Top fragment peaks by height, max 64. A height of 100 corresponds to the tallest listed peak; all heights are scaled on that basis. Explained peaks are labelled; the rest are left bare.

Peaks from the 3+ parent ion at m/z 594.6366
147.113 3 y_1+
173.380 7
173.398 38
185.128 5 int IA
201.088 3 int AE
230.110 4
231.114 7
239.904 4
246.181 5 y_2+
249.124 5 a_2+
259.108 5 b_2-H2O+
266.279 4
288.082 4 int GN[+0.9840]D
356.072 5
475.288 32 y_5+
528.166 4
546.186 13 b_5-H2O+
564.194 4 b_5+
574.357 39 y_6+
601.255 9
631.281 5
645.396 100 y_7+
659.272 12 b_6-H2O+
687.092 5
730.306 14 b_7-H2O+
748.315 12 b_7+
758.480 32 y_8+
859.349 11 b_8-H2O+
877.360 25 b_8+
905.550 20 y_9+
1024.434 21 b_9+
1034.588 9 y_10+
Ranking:
#1 EFGN[+0.9840]DIAEFIAVGTAVK	good, 95%
Calculated monoisotopic mass: 1780.8883 Da | Precursor error: -0.2 ppm | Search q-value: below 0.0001 | Source protein: Heavy metal-binding domain-containing protein (FEAC_28580, A0A0D8FQK1) | Protein positions: 118-134 | Organism: Ferrimicrobium acidiphilum | Neutral mass: 1780.888 Da | Order not shown by the fragments: E1-D5, I6-A7, G13-A15

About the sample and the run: The sample originates from Ferrimicrobium acidiphilum DSM 19497. Enzyme used for proteolysis: trypsin. Spectra were acquired by HCD fragmentation; the instrument was Orbitrap Fusion.